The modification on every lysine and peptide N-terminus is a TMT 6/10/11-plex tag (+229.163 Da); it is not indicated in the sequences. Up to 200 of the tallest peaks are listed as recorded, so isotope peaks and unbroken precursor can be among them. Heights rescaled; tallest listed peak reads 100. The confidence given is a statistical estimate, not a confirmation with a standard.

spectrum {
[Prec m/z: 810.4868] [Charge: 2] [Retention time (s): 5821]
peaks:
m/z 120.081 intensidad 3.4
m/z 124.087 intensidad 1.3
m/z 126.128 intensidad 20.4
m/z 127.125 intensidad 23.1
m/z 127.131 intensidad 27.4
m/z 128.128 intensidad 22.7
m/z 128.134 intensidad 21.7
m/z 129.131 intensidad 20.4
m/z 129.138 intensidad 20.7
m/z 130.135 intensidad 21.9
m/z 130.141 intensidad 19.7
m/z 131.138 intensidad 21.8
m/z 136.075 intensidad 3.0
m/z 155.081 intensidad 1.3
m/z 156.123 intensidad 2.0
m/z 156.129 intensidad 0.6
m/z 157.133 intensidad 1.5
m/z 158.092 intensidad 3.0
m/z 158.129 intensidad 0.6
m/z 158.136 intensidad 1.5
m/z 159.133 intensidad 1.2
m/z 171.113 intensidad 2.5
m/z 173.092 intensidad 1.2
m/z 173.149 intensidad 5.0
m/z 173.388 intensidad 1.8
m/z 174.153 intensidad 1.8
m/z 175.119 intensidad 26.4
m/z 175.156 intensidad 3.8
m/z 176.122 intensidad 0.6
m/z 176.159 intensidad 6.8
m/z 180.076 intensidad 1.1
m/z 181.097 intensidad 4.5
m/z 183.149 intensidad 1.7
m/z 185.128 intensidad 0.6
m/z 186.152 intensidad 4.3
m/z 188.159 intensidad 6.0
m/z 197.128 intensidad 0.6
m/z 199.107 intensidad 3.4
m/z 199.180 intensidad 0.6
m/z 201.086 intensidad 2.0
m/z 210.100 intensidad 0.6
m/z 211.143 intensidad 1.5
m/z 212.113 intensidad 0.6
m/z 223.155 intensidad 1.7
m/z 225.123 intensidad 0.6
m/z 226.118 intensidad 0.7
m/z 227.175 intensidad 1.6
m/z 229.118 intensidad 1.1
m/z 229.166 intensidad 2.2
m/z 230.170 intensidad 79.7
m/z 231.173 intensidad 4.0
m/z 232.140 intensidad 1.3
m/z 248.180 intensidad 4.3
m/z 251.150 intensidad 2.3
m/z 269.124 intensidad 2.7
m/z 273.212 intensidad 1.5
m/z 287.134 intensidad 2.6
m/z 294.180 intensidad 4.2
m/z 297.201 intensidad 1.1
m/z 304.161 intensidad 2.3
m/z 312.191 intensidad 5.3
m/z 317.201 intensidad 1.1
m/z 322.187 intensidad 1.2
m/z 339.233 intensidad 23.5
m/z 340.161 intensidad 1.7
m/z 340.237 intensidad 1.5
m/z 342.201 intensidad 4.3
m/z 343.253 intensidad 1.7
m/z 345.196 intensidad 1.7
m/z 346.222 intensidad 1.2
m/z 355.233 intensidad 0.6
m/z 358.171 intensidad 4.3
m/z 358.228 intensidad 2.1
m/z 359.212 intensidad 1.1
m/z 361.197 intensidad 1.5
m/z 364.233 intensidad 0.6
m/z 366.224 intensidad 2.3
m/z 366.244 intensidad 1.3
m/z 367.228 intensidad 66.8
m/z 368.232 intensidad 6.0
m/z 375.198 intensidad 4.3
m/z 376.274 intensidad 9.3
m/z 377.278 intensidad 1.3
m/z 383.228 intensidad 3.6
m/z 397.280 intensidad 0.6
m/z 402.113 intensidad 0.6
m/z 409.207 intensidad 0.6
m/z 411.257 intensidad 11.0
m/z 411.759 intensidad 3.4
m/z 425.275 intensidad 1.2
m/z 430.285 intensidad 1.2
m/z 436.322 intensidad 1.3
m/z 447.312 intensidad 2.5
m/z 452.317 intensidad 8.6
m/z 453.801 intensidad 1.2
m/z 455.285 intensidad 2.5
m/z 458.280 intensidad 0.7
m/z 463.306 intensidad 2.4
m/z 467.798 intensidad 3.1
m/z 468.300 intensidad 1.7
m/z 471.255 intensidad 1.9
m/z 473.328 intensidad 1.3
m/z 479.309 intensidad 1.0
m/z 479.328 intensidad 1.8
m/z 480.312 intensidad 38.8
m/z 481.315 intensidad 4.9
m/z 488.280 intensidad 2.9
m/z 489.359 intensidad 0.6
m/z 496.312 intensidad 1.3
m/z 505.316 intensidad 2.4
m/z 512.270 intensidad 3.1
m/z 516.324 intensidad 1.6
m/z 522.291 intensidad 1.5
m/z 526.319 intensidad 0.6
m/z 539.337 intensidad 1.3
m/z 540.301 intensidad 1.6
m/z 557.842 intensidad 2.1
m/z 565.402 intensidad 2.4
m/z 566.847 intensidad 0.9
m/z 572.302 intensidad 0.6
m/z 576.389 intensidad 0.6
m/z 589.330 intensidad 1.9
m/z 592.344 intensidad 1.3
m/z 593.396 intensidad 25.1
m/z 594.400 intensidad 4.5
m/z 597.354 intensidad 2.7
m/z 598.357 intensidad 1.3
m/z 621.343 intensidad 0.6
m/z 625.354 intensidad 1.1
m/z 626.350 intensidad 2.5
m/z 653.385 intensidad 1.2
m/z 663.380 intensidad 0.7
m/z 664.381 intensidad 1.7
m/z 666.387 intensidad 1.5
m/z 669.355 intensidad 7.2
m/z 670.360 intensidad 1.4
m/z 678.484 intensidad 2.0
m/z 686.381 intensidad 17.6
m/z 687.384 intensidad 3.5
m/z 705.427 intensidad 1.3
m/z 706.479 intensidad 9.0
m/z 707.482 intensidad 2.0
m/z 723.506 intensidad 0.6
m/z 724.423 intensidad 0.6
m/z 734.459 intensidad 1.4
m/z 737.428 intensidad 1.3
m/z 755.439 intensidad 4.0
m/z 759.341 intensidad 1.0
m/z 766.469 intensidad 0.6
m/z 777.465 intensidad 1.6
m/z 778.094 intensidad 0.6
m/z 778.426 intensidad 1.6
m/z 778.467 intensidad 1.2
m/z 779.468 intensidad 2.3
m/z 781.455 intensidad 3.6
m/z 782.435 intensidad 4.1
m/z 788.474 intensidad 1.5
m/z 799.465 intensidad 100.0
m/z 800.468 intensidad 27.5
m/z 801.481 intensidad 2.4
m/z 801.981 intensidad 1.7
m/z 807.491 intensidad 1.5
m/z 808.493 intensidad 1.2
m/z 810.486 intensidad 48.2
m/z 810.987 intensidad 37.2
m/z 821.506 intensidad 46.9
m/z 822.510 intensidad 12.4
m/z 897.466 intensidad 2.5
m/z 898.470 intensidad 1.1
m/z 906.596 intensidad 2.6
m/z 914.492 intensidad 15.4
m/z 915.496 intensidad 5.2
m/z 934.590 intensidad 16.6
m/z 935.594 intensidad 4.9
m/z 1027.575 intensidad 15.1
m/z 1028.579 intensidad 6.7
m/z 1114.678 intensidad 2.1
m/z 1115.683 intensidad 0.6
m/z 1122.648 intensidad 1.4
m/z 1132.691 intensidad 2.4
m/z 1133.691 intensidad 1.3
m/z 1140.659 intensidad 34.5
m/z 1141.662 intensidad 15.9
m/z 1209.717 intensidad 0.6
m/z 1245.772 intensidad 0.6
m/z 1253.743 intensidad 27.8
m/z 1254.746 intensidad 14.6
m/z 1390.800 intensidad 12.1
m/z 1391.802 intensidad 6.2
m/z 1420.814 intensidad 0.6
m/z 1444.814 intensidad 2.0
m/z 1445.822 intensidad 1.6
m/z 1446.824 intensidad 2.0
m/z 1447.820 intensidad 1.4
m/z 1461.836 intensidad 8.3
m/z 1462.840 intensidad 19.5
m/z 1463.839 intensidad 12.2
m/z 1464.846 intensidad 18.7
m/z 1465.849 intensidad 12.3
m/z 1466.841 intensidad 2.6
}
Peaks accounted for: 175.119 y1 +R, 304.161 y2 +E, 375.198 y3 +A, 488.280 y4 +L, 589.330 y5 +T, 686.381 y6 +P, 799.465 y7 +L, 914.492 y8 +D, 1027.575 y9 +I, 1140.659 y10 +L, 1253.743 y11 +I, 367.228 b1 +H, 480.312 b2 +I, 593.396 b3 +L, 706.479 b4 +I, 821.506 b5 +D, 934.590 b6 +L, 467.798 b6++, 516.324 b7++ +P, 1132.691 b8 +T, 566.847 b8++, 1245.772 b9 +L, 158.092 y1-NH3, 287.134 y2-NH3, 358.171 y3-NH3, 471.255 y4-NH3, 572.302 y5-NH3, 669.355 y6-NH3, 781.455 y7-H2O, 782.435 y7-NH3, 897.466 y8-NH3, 1122.648 y10-H2O, 1114.678 b8-H2O, 557.842 b8-H2O++, 339.233 a1, 452.317 a2, 565.402 a3, 678.484 a4, 906.596 a6, 810.486 prec++, 157.133 internal LA-CO, 171.113 internal PT-CO, 173.092 internal AE-CO, 181.097 internal PT-H2O, 183.149 internal LP-CO, 185.128 internal LA, 199.107 internal PT, 199.180 internal IL-CO, 201.086 internal AE, 211.143 internal LP, 227.175 internal IL, 229.118 internal ID, 294.180 internal LPT-H2O, 312.191 internal LPT, 342.201 internal LID, 383.228 internal PTLA, 425.275 internal LPTL, 455.285 internal ILID, 512.270 internal PTLAE, 230.170 tag ion, 126.128 reporter, 127.125 reporter, 127.131 reporter, 128.128 reporter, 128.134 reporter, 129.131 reporter, 129.138 reporter, 130.135 reporter, 130.141 reporter, 131.138 reporter, 176.122 y1 isotope, 231.173 tag ion isotope, 340.237 a1 isotope, 368.232 b1 isotope, 468.300 b6++ isotope, 481.315 b2 isotope, 594.400 b3 isotope, 670.360 y6-NH3 isotope, 687.384 y6 isotope, 707.482 b4 isotope, 800.468 y7 isotope, 810.987 prec++ isotope, 822.510 b5 isotope, 898.470 y8-NH3 isotope, 915.496 y8 isotope, 935.594 b6 isotope, 1028.579 y9 isotope, 1115.683 b8-H2O isotope, 1133.691 b8 isotope, 1141.662 y10 isotope, 1254.746 y11 isotope
Proposed sequence: HILIDLPTLAER (99%)
PTMs: only the fixed ones
Chemical formula: C71[13C]4H127N18[15N]O20
Precursor error: -1.2 ppm
Explained intensity: 80%
Cleavages seen: 11 of 11
Taxon: Drosophila melanogaster
Observed mass: 1618.959 Da
Residues the ladder does not order: none

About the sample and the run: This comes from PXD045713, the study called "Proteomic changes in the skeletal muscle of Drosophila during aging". The sample was prepared from Drosophila melanogaster. The sample: run type: fraction series; strain: w1118; material: thorax (skeletal muscle), male; mixed conditions: age 1 week and 8 weeks; fraction: 2. Proteins were digested with trypsin. Precursors were fragmented using HCD; instrument: Orbitrap Fusion.